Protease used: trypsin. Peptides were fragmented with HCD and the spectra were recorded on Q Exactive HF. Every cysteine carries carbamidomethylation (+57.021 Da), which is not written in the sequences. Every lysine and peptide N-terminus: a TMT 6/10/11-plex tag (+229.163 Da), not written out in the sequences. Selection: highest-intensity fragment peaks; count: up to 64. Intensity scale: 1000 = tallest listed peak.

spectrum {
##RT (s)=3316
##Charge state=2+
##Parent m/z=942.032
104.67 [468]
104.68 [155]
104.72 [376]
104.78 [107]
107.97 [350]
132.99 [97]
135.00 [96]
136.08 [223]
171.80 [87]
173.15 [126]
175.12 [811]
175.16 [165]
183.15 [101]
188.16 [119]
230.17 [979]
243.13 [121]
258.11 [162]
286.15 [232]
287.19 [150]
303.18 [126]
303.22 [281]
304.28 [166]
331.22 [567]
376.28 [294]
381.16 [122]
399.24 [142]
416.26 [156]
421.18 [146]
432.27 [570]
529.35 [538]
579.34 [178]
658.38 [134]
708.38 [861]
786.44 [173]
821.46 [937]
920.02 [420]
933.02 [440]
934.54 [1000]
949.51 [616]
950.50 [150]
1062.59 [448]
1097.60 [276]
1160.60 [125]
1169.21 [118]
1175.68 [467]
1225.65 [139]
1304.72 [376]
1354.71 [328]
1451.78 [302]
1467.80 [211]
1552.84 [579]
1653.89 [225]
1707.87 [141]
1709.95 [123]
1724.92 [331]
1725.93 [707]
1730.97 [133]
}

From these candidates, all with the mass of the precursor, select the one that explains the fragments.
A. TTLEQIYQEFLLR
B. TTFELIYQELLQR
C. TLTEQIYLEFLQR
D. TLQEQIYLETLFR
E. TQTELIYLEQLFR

B (TTFELIYQELLQR). How many b and y ions does each candidate match? 5 for A, 22 for B, 6 for C, 3 for D and 3 for E.

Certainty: firm, 99%
Matched peaks: y1 at 175.12, y2 at 303.18, y3 at 416.26, y4 at 529.35, y5 at 658.38, y6 at 786.44, y7 at 949.51, y8 at 1062.59, y9 at 1175.68, y10 at 1304.72, y11 at 1451.78, y12 at 1552.84, b1 at 331.22, b2 at 432.27, b3 at 579.34, b4 at 708.38, b5 at 821.46, b6 at 934.54, b7 at 1097.60, b8 at 1225.65, b9 at 1354.71, b10 at 1467.80, y2-NH3 at 286.15, y3-NH3 at 399.24, a1 at 303.22, precursor-H2O++ at 933.02, internal EL at 243.13, internal QE at 258.11, internal YQE at 421.18, immonium Y at 136.08, cleaved tag at 230.17